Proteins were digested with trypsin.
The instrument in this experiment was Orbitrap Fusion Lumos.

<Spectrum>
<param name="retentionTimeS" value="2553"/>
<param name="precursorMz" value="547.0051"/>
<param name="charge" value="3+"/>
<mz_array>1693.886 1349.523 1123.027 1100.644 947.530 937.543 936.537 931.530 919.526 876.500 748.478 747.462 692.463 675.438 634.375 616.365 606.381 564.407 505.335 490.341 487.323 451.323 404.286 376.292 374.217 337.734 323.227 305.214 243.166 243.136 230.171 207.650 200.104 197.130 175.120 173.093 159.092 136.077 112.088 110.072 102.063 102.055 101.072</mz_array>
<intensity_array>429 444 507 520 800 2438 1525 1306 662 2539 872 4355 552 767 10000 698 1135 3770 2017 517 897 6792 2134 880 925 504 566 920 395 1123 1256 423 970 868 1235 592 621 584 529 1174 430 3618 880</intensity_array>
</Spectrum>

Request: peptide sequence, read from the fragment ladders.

Precursor at m/z 547.0051 and 3+, hence neutral mass 1637.993 Da.

The y-ion series, read from the C-terminus, with a start of 19.018 (water plus a proton):
y1 451.323: +432.305 = K(+304.21)
y2 564.407: +113.084 = L/I
y3 692.463: +128.056 = Q
Beyond the last y ion, up to the whole peptide (MH+): 946.54 = a stretch that the mass alone does not identify

From the N-terminus, the b series, with one proton (1.007) as its origin:
b1 404.286: +403.279 = V with the terminal +304.21
b2 505.335: +101.049 = T
b3 634.375: +129.040 = E
b4 747.462: +113.087 = L/I
b5 876.500: +129.038 = E
b6 947.530: +71.030 = A
Step from the last b ion to MH+ less water: 673.46 = a stretch that the mass alone does not identify

The match is the peptide [TMTpro]-VTELEAQLK[TMTpro]. Its calculated mass is 1637.985 Da. The masses do not tell L from I, so that choice is not read from the ladders.

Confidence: 0.99
Peak identities: 101.072 = Q immonium, 102.055 = E immonium, 200.104 = int(AQ), 243.136 = int(EL), 305.214 = tag ion, 376.292 = a(1), 404.286 = b(1), 451.323 = y(1), 487.323 = b(2)-H2O, 505.335 = b(2), 564.407 = y(2), 606.381 = a(3), 616.365 = b(3)-H2O, 634.375 = b(3), 675.438 = y(3)-NH3, 692.463 = y(3), 747.462 = b(4), 876.500 = b(5), 947.530 = b(6)